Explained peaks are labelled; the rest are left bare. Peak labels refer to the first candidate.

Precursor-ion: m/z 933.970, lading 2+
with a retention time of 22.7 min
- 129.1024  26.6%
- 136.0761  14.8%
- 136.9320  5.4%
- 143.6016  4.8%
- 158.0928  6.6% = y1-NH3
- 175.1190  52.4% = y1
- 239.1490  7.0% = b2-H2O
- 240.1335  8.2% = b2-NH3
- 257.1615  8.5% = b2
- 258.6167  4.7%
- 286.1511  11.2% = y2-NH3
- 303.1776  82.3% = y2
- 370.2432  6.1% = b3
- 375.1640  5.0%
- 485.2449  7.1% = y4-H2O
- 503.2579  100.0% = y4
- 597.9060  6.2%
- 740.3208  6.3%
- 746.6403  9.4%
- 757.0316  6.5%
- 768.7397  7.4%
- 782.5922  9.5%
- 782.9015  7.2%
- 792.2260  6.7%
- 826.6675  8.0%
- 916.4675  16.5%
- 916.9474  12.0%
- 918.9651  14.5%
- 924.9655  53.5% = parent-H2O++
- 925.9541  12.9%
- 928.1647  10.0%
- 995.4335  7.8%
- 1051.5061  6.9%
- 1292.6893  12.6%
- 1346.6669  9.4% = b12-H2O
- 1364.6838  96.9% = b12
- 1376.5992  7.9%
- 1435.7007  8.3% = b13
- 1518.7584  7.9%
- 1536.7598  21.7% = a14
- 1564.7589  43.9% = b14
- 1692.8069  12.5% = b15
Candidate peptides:
1. KQISNLQQSISDAEQR + a sodium ion in place of a proton (+21.982 Da) (site open) (possible, 40%)
2. another sequence or form (possible, 60%)
Neutral mass: 1865.925 Da

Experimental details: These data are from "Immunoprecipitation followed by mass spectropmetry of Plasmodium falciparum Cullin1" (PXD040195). Sample organism: Plasmodium falciparum 3D7. The sample: material: parasite lysate (asexual erythrocytic stages); genotype: PfCullin-1 GFP knock-in; treatment: GFP-Trap immunoprecipitation; time: asynchronous culture; medium: RPMI 1640-albumax with human erythrocytes; extract: GFP-Trap eluate, in-gel tryptic digest. Protease for the digest: trypsin. Spectra were recorded on Q Exactive HF using HCD fragmentation.